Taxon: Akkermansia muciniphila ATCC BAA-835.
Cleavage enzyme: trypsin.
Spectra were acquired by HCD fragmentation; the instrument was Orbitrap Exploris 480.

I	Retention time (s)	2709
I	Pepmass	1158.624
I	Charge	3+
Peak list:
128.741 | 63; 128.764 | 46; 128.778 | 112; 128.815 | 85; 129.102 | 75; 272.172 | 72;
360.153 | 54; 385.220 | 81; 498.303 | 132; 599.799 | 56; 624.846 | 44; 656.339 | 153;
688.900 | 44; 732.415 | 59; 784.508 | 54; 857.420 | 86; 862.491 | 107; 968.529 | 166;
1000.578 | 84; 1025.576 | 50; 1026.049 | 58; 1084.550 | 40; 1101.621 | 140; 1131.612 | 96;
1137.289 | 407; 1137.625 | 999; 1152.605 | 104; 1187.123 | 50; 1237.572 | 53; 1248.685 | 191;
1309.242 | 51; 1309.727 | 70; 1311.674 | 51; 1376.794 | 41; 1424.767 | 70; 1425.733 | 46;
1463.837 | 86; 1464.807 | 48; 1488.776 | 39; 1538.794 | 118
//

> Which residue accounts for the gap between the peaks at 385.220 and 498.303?
The step is 113.083; leucine or isoleucine (L/I) has residue mass 113.084 and matches it.

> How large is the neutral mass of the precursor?
(m/z − 1.00728) × 3 = 3472.850 Da.

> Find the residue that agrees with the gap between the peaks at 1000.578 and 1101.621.
They sit 101.043 apart, and that matches threonine (T) (residue mass 101.048).

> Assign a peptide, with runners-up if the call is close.
RLDIPM[+15.9949]DQVNLLNPDFLSKFTSETGKILPR
Confidence: near certain
Competing matches: -

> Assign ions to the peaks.
y2 at 272.172; int. PDF at 360.153; b3 at 385.220; b4 at 498.303; b10^2 at 599.799; y11^2 at 624.846; b11^2 at 656.339; y12^2 at 688.900; y13^2 at 732.415; y7 at 784.508; b7 at 857.420; y15^2 at 862.491; y17^2 at 968.529; y9 at 1000.578; b9 at 1084.550; y10 at 1101.621; prec-CH4SO^3 at 1137.289; prec-CH4SO^3+i at 1137.625; prec-H2O^3 at 1152.605; b20^2 at 1187.123; y11 at 1248.685; y23^2 at 1309.242; b11 at 1311.674; y12 at 1376.794; b12 at 1424.767; y13 at 1463.837; b26^2 at 1488.776; b13 at 1538.794

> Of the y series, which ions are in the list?
y2, y7, y9, y10, y11, y12, y13, y15, y17 and y23.